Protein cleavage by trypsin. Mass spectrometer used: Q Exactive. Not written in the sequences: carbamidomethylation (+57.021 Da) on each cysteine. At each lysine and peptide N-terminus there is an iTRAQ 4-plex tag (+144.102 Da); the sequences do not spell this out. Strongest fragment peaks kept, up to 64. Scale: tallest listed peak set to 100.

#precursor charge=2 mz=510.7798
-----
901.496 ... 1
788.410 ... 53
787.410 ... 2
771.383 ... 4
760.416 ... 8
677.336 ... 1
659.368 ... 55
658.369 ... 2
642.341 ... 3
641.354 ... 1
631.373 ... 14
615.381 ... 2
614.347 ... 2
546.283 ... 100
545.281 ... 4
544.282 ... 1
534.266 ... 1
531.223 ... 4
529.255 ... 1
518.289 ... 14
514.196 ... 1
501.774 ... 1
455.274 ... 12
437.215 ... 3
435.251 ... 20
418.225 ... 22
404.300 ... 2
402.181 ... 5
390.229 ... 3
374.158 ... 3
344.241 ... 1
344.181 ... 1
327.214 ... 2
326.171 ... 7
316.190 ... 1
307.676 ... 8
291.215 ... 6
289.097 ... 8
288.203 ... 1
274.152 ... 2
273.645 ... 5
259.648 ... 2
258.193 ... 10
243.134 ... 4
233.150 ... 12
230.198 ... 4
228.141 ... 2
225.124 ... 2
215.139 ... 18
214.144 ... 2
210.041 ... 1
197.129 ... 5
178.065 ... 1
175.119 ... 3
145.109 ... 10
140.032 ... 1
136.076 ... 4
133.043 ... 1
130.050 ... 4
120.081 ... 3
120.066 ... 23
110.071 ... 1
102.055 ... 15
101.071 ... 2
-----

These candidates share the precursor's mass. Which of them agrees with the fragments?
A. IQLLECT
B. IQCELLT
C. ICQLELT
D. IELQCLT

C (ICQLELT). Tally of matched b and y ions: 3 for A, 6 for B, 8 for C and 5 for D.

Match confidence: almost certain, 99%
Peak assignments: y1 (120.066), y2 (233.150), b1 (258.193), b2 (418.225), b3 (546.283), b4 (659.368), b5 (788.410), b6 (901.496), y1-H2O (102.055), y2-H2O (215.139), y3-H2O (344.181), b3-NH3 (529.255), b4-H2O (641.354), b4-NH3 (642.341), b5-NH3 (771.383), a1 (230.198), a2 (390.229), a3 (518.289), a4 (631.373), a5 (760.416), precursor-H2O^2+ (501.774), internal LE-H2O (225.124), internal LE (243.134), internal CQ (289.097), internal CQL (402.181), internal CQLE (531.223), imm. Q (101.071), imm. C(cam) (133.043), whole tag (145.109)